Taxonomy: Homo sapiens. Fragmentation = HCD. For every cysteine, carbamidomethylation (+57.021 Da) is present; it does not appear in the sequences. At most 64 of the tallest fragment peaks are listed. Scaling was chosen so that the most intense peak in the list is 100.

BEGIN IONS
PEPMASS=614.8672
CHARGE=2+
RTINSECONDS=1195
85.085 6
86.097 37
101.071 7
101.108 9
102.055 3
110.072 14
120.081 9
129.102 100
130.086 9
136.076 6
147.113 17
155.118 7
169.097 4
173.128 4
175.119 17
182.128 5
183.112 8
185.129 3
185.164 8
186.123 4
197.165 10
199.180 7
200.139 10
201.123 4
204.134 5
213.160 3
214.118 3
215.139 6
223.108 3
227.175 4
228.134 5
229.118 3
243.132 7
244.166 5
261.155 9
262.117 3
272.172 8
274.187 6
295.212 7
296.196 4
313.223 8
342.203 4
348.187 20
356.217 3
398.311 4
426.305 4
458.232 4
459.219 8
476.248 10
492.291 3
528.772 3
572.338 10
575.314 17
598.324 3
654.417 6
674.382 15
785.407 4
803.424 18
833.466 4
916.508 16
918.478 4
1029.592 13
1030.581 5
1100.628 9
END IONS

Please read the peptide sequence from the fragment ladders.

The precursor at m/z 614.8672, charge 2+, has a neutral mass of 1227.720 Da.

The y-ion series, read from the C-terminus, with a start of 19.018 (water plus a proton):
y1 147.113: +128.095 = K
y2 204.134: +57.021 = G
y3 261.155: +57.021 = G
y4 348.187: +87.032 = S
y5 476.248: +128.061 = Q
y6 575.314: +99.066 = V
y7 674.382: +99.068 = V
y8 803.424: +129.042 = E
y9 916.508: +113.084 = L/I
y10 1029.592: +113.084 = L/I
y11 1100.628: +71.036 = A
From the last y ion to the whole peptide (MH+): 128.10 = K

Reading the b ions from the N-terminus, with a proton (1.007) as the start:
b2 200.139: +199.132 = possibly A + K (order not shown)
b3 313.223: +113.084 = L/I
b4 426.305: +113.082 = L/I
b6 654.417: +228.112 = possibly D + L/I, or E + V, or M + P (order not shown)

Peptide match KALLEVVQSGGK; calc. mass 1227.719 Da. The ladders do not distinguish L from I.

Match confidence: secure
Annotated peaks: 86.10 = imm(L/I), 101.07 = imm(Q), 101.11 = a1, 102.06 = imm(E), 129.10 = y1-H2O, 130.09 = y1-NH3, 147.11 = y1, 182.13 = b2-H2O, 183.11 = b2-NH3, 185.13 = internal-AL, 186.12 = y2-H2O, 199.18 = internal-LL-CO, 200.14 = b2, 201.12 = internal-EV-CO, 204.13 = y2, 215.14 = internal-LE-CO, 227.18 = internal-LL, 228.13 = internal-VQ, 229.12 = internal-EV, 243.13 = internal-LE, 261.16 = y3, 295.21 = b3-H2O, 296.20 = b3-NH3, 313.22 = b3, 342.20 = internal-LEV, 348.19 = y4, 356.22 = internal-LLE, 398.31 = a4, 426.31 = b4, 458.23 = y5-H2O, 459.22 = y5-NH3, 476.25 = y5, 575.31 = y6, 654.42 = b6, 674.38 = y7, 785.41 = y8-H2O, 803.42 = y8, 916.51 = y9, 1029.59 = y10, 1100.63 = y11